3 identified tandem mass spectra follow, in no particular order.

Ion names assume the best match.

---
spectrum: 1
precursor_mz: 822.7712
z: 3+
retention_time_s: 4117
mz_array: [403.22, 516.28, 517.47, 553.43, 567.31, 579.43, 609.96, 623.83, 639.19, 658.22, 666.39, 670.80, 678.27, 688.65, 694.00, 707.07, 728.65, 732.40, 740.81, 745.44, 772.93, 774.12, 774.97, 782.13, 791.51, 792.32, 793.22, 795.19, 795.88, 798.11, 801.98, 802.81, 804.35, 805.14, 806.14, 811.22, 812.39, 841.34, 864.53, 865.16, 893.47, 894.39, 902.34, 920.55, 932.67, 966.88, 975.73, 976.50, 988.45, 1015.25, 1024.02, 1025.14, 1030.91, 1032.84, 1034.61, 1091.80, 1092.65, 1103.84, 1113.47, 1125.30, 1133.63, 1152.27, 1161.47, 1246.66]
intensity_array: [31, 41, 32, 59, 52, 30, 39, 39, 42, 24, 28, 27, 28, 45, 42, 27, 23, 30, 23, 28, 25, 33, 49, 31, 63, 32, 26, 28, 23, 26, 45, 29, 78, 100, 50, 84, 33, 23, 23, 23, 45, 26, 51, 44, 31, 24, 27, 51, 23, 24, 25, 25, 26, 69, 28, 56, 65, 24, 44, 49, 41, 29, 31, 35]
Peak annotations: 403.22 is y4, 516.28 is y5, 567.31 is b10²⁺, 623.83 is b11²⁺, 688.65 is b12²⁺, 774.12 is b14²⁺, 791.51 is y7, 792.32 is y7 iso1, 902.34 is b16²⁺, 920.55 is y8, 1032.84 is b18²⁺, 1034.61 is y9 or b9, 1091.80 is y10, 1125.30 is b20²⁺, 1133.63 is b10, 1246.66 is b11
Peptide: VRLGEHNIDVLEGNEQFINAAK
Match confidence: 90%
Alternatives: none close

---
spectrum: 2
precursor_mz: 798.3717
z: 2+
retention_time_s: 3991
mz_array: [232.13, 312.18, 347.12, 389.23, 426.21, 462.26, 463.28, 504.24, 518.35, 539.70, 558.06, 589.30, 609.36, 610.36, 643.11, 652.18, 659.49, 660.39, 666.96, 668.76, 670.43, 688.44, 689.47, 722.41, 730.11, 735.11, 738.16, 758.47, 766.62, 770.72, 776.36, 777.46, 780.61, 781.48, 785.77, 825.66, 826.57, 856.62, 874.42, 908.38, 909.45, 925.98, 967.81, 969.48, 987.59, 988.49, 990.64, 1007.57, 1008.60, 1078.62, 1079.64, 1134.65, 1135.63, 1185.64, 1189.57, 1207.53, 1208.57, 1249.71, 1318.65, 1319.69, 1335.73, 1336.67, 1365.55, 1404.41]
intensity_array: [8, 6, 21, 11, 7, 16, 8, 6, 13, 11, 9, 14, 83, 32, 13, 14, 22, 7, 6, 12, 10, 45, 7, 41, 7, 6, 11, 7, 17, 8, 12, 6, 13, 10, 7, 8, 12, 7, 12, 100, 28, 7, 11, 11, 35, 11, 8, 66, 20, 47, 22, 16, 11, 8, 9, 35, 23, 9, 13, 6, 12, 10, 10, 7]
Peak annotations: 232.13 is y2, 347.12 is y3, 389.23 is b3, 462.26 is y4, 504.24 is y9²⁺, 518.35 is b4, 589.30 is b5, 609.36 is y5, 610.36 is y5 iso1, 659.49 is y12-H2O²⁺, 670.43 is b6-H2O, 688.44 is b6, 689.47 is b6 iso1, 722.41 is y6, 776.36 is y7-NH3, 777.46 is y7-NH3 iso1, 874.42 is b8, 908.38 is y8, 909.45 is y8 iso1, 969.48 is b9-H2O, 987.59 is b9, 988.49 is b9 iso1, 990.64 is y9-NH3, 1007.57 is y9, 1008.60 is y9 iso1, 1078.62 is y10, 1079.64 is y10 iso1, 1134.65 is b10, 1135.63 is b10 iso1, 1189.57 is y11-H2O, 1207.53 is y11, 1208.57 is y11 iso1, 1249.71 is b11, 1318.65 is y12-NH3, 1319.69 is y12-NH3 iso1, 1335.73 is y12, 1336.67 is y12 iso1
Peptide: M[+15.9949]LQEAVDALFDN[+0.9840]GR
Match confidence: 98%
Alternatives: none close

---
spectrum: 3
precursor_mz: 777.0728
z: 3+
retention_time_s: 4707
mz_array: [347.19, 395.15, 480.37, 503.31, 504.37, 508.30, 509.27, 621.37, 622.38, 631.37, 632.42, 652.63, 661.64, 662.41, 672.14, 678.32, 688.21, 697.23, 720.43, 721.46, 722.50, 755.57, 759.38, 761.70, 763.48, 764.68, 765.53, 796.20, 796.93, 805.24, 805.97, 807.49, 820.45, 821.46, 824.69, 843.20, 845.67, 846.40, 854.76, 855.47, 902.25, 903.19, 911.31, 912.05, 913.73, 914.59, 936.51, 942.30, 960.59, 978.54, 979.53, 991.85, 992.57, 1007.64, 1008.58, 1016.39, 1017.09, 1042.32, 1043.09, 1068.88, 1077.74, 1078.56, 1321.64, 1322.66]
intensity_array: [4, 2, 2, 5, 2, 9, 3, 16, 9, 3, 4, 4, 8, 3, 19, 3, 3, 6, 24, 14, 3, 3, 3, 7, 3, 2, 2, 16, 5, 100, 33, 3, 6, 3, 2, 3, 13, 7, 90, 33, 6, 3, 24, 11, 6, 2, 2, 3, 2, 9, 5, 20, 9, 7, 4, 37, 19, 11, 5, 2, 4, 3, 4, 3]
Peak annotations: 347.19 is y3, 395.15 is b4-NH3, 503.31 is y5, 504.37 is y5 iso1, 508.30 is b5-NH3, 509.27 is b5-NH3 iso1, 621.37 is b6-NH3, 632.42 is y6, 661.64 is y13²⁺, 720.43 is b7-NH3, 721.46 is b7-NH3 iso1, 755.57 is b15²⁺, 763.48 is y7, 796.93 is y16²⁺, 820.45 is y8, 821.46 is y8 iso1, 846.40 is y17²⁺, 978.54 is y10, 979.53 is y10 iso1, 991.85 is b20²⁺, 1042.32 is b21²⁺, 1321.64 is y13, 1322.66 is y13 iso1
Peptide: QSVPLLVAEAPFVGTGMEGVTAR
Match confidence: 90%
Alternatives: none close

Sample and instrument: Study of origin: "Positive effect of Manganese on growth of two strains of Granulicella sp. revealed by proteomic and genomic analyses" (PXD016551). The analysed material came from Granulicella sp. Sample conditions: strain: 5B5; genome: CP046444; material: cells (cytosolic protein extract); time: day 4 of growth; medium: PSYL5 medium. The peptides come from proteins digested with trypsin. Data were collected with CID fragmentation on LTQ Orbitrap Velos. MS2 resolution: low (0.5 m/z tolerance).